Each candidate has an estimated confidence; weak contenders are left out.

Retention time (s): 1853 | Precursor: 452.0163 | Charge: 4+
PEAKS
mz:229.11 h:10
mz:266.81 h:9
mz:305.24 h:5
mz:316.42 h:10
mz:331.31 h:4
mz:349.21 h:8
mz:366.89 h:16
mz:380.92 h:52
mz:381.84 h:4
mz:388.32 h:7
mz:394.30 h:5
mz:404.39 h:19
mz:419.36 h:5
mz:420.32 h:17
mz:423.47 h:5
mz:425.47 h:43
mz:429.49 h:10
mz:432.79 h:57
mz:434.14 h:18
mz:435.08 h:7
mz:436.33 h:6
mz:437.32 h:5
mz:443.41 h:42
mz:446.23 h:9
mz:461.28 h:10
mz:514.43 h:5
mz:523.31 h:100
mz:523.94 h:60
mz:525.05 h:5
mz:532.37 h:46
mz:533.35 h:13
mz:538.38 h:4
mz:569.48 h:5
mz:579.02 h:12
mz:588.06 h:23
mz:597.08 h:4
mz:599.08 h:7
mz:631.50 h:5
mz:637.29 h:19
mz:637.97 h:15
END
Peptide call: VK(tmtpro)VEPSHDASK(tmtpro) (prob. 98%)
Share of listed intensity explained: 53%
Source protein: Filamin-A (FLNA, P21333)
Protein's organism: Homo sapiens
Precursor neutral mass: 1804.036 Da
Residues whose order the peaks leave open: V1-K2, S6-D8, S10-K11
Peak identities: 266.81 -> b2^2, 305.24 -> y3^2, 316.42 -> b3^2, 380.92 -> b4^2, 420.32 -> b5-H2O^2, 425.47 -> y9^3, 429.49 -> b5^2, 523.31 -> y7^2, 532.37 -> b2, 533.35 -> b2 M+1, 538.38 -> y2, 579.02 -> y8-H2O^2, 588.06 -> y8^2, 599.08 -> b8^2, 631.50 -> b3, 637.29 -> y9^2

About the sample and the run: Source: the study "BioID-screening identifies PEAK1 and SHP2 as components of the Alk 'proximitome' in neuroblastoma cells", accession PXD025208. The specimen is from Homo sapiens. Sample conditions: strain: neuroblastoma cell line expressing inducible ALK-BirA*; material: cells; extract: streptavidin pull-down of biotinylated proteins. The proteins had been digested by trypsin. Note that the data were acquired on Orbitrap Fusion Lumos with CID fragmentation. Fragments were measured at unit resolution, so match them within 0.5 m/z.